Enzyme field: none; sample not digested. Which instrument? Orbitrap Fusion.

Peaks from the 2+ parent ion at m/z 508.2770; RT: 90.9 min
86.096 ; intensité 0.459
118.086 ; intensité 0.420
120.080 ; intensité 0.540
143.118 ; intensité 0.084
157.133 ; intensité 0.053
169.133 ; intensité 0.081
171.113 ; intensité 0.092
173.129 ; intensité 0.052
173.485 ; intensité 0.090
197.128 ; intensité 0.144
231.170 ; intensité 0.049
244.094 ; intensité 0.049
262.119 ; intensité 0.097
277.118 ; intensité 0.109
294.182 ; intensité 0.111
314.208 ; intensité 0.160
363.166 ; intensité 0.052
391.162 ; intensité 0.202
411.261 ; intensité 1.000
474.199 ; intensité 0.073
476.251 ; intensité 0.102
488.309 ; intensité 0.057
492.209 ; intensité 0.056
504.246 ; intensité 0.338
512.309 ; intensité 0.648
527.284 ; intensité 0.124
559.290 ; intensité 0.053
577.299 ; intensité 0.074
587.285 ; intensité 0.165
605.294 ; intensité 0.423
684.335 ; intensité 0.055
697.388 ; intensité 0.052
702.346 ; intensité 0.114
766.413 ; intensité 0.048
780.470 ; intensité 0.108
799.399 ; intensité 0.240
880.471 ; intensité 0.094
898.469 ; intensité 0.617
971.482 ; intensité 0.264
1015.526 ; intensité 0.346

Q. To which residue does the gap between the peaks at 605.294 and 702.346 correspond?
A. The gap amounts to 97.052; the matching residue is proline (P) at residue mass 97.053.

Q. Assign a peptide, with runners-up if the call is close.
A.
  GGFEITPPVV	0.99

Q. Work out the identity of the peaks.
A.
* 86.10 = L/I immonium
* 118.09 = y1
* 120.08 = F immonium
* 169.13 = internal PV-CO
* 197.13 = internal PV
* 262.12 = b3
* 277.12 = internal FE
* 294.18 = internal PPV
* 314.21 = y3
* 363.17 = a4
* 391.16 = b4
* 411.26 = y4
* 476.25 = a5
* 504.25 = b5
* 512.31 = y5
* 577.30 = a6
* 587.29 = b6-H2O
* 605.29 = b6
* 684.34 = b7-H2O
* 702.35 = b7
* 799.40 = b8
* 898.47 = b9

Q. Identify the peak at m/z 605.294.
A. Identity of m/z 605.294: b6 - the first 6 residues (GGFEIT), charge 1+.

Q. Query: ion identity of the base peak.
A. It is y4 at m/z 411.261: the last 4 residues (PPVV), charge 1+.

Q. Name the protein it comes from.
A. Nucleophosmin (NPM1, P06748), residues 90 to 99.

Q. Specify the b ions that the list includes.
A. b3, b4, b5, b6, b7, b8 and b9.